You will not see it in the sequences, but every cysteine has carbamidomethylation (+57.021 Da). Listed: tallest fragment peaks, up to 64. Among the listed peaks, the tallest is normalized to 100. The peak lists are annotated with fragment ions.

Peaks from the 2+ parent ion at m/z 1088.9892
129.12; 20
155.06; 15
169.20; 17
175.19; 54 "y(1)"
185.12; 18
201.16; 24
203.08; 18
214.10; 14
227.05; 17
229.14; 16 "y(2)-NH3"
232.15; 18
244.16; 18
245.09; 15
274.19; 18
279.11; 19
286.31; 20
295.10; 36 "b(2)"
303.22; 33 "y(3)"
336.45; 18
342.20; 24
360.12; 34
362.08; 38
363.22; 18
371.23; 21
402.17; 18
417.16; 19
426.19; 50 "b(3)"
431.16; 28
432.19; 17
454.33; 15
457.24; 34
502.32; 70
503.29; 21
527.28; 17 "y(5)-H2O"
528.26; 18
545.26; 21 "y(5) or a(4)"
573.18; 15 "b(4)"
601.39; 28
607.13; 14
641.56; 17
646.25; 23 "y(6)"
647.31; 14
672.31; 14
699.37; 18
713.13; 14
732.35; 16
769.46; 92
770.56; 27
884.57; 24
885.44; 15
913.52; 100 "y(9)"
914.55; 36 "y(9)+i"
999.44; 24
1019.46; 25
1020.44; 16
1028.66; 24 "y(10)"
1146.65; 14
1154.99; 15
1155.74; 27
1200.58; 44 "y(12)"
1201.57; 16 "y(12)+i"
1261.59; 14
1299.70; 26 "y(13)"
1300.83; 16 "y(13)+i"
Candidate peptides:
* M[Oxidation]M[Oxidation]MFGTFVGDDPAVTLEGAR	0.60
* M[Oxidation]MM[Oxidation]FGTFVGDDPAVTLEGAR	0.25
* MM[Oxidation]M[Oxidation]FGTFVGDDPAVTLEGAR	0.15
The site of the modification is ambiguous.
Protein match: Valine--tRNA ligase (valS, I7G5N8) | Location: 499-518 | Species: Mycolicibacterium smegmatis

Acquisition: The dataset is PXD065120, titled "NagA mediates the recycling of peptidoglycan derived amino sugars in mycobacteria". The sample derives from Mycolicibacterium smegmatis. Sample details: material: whole cells; medium: Middlebrook 7H9; time: mid-exponential phase (OD600 0.8); genotype: wild type. The proteins underwent trypsin digestion. These spectra were measured on Orbitrap Fusion. Expect fragment mass errors of up to 0.5 m/z.